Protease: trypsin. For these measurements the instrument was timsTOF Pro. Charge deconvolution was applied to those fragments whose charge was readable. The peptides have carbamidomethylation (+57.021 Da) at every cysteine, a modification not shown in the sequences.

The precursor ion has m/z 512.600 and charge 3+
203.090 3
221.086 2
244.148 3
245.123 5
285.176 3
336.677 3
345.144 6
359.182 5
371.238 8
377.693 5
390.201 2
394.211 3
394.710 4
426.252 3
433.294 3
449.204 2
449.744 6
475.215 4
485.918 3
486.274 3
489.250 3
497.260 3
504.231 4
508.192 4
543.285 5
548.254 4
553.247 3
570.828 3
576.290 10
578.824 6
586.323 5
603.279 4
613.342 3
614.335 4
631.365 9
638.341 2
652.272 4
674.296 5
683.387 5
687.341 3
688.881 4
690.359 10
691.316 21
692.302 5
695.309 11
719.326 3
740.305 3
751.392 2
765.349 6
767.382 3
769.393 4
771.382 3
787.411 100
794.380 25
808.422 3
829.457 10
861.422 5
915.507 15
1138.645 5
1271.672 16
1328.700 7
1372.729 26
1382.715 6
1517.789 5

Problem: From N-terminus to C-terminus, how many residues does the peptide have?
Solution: The peptide has 13 residues.

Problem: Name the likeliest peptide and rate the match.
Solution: YTDQLKPFGDVPR, probability 99%

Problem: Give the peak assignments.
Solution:
y7 787.411
y12 1372.729
y11 1271.672
y8 915.507
y6 690.359
y3 371.238
TDQ internal 345.144
y8-NH3^2+ 449.744
y10^2+ 578.824
y10-H2O 1138.645
y5 543.285
b5-H2O 603.279
y7-H2O 769.393
y4 486.274
y6-H2O^2+ 336.677
b8^2+ 497.260
y7^2+ 394.211

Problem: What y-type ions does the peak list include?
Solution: y3, y4, y5, y6, y7, y8, y10, y11 and y12.

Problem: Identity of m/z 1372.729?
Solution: That peak, m/z 1372.729, is y12: the last 12 residues (TDQLKPFGDVPR), charge 1+.

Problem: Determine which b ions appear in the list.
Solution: b8.

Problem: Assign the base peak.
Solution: At m/z 787.411: y7, corresponding to the last 7 residues (PFGDVPR), charge 1+.